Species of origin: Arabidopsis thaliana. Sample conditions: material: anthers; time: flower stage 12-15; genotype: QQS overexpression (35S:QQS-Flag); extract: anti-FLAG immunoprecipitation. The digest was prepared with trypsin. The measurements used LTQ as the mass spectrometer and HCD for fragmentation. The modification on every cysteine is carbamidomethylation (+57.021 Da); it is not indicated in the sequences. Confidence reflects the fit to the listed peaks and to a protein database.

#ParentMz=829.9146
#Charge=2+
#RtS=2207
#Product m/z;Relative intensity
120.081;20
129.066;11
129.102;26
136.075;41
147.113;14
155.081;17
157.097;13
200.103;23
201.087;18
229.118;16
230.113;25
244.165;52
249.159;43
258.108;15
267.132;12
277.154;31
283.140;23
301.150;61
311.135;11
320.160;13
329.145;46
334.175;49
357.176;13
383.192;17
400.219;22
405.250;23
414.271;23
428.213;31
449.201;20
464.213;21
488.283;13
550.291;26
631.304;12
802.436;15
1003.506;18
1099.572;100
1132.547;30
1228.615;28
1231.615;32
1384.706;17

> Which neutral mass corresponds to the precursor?
1657.815 Da, obtained as 2 × (m/z − 1.00728).

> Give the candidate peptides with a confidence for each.
AGAEVVECACVVGLPK - very high

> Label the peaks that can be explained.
[(129.066, "b(2)"), (129.102, "y(1)-H2O"), (147.113, "y(1)"), (200.103, "b(3)"), (244.165, "y(2)"), (258.108, "internal GAE"), (301.150, "a(4)"), (311.135, "b(4)-H2O"), (329.145, "b(4)"), (357.176, "internal GAEV"), (400.219, "a(5)"), (414.271, "y(4)"), (428.213, "b(5)"), (1003.506, "y(9)"), (1132.547, "y(10)"), (1231.615, "y(11)")]